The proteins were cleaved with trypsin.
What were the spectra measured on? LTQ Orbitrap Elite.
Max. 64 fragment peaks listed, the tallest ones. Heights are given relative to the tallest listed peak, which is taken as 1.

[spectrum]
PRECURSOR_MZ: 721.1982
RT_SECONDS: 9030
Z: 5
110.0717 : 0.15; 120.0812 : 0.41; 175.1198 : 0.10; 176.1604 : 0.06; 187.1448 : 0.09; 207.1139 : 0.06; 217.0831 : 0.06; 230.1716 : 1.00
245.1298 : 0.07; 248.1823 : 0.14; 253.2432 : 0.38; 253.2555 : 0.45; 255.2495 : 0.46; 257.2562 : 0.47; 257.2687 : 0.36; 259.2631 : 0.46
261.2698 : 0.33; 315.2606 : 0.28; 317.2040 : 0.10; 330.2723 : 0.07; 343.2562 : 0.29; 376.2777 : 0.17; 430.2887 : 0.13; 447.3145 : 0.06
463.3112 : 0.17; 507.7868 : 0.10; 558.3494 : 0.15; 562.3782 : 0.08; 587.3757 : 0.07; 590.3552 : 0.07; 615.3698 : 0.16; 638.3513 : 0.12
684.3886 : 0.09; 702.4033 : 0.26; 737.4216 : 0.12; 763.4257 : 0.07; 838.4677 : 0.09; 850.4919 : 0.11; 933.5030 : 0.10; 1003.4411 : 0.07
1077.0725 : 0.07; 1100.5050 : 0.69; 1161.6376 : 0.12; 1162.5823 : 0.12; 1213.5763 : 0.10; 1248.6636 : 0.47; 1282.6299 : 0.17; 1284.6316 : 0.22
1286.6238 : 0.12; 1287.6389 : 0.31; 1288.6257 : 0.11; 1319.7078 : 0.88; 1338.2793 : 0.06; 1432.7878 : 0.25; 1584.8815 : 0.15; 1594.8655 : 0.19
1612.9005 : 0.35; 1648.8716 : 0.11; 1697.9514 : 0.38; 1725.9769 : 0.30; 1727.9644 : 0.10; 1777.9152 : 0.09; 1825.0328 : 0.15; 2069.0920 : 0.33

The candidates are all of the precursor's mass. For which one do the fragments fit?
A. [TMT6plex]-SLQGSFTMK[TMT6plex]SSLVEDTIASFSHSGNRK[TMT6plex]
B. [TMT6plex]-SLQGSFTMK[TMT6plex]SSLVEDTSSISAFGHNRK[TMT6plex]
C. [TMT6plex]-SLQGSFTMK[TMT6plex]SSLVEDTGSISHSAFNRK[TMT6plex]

Answer: A
Tally of matched b and y ions: 18 for A, 14 for B and 14 for C.

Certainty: 0.99
Assignments:
ion	m/z
immonium H	110.0717
immonium F	120.0812
cleaved tag	230.1716
b1+	317.2040
y1+	376.2777
b2+	430.2887
y7++	507.7868
b3+	558.3494
a4+	587.3757
internal TMK[TMT6plex]	590.3552
b4+	615.3698
b5-H2O+	684.3886
b5+	702.4033
internal FTMK[TMT6plex]	737.4216
b10++	763.4257
b7-NH3+	933.5030
b16-NH3++	1077.0725
y8+	1161.6376
y9+	1248.6636
y10+	1319.7078
y11+	1432.7878
a11+	1584.8815
b11-H2O+	1594.8655
b11+	1612.9005
y13+	1648.8716
b12+	1725.9769
y14+	1777.9152
b13+	1825.0328
b15+	2069.0920